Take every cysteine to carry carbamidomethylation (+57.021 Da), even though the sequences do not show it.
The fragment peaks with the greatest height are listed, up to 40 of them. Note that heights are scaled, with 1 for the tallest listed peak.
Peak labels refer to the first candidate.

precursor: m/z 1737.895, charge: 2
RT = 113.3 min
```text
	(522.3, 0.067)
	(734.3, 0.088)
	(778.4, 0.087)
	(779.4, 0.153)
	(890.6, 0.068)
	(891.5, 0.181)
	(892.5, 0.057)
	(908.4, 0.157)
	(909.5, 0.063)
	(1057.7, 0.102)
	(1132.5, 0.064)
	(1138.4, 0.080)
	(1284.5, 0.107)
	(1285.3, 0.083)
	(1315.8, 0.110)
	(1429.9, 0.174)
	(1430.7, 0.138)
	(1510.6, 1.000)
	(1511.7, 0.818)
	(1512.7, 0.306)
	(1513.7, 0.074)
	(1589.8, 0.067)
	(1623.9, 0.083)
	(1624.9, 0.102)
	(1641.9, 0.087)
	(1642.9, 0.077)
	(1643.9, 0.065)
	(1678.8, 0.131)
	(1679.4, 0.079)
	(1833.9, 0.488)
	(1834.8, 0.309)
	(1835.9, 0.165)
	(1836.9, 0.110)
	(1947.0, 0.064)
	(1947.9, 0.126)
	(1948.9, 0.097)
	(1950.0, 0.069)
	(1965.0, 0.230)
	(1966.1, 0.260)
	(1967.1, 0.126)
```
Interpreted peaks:
| m/z | ion |
|---|---|
| 778.4 | b(9)-NH3 |
| 779.4 | y(7) |
| 890.6 | b(10)-H2O |
| 891.5 | b(10)-NH3 |
| 892.5 | b(10)-NH3 iso1 |
| 908.4 | b(10) |
| 909.5 | b(10) iso1 |
| 1138.4 | y(10) |
| 1284.5 | y(23)^2 |
| 1429.9 | b(15) |
| 1430.7 | b(15) iso1 |
| 1510.6 | y(13) |
| 1511.7 | y(13) iso1 |
| 1623.9 | b(17)-H2O |
| 1624.9 | b(17)-NH3 or y(31)^2 |
| 1641.9 | b(17) |
| 1642.9 | b(17) iso1 |
| 1833.9 | y(16) |
| 1834.8 | y(16) iso1 |
| 1947.0 | b(20)-H2O |
| 1948.9 | y(17) |
| 1950.0 | y(17) iso1 |
| 1965.0 | b(20) |
| 1966.1 | b(20) iso1 |
Best hit: LIAGPAANSLPPIVDPDPLIPCDLMDGRDAFLT
Reliability: fairly high, 90%
Mods: only the fixed ones
Intensity explained: 74%
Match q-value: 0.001
From protein: Histone acetyltransferase p300 (EP300, Q09472)
Species: Homo sapiens
Residues the ladder does not order: L1-L10, P11-D15, P18-I20, P21-D23, L24-D26, G27-T33

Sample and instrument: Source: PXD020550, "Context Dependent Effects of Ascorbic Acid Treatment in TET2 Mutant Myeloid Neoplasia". Sample species: Homo sapiens. Enzyme: trypsin. Spectra from LTQ Orbitrap Elite, fragmentation method CID. Fragments were measured at unit resolution, so match them within 0.5 m/z.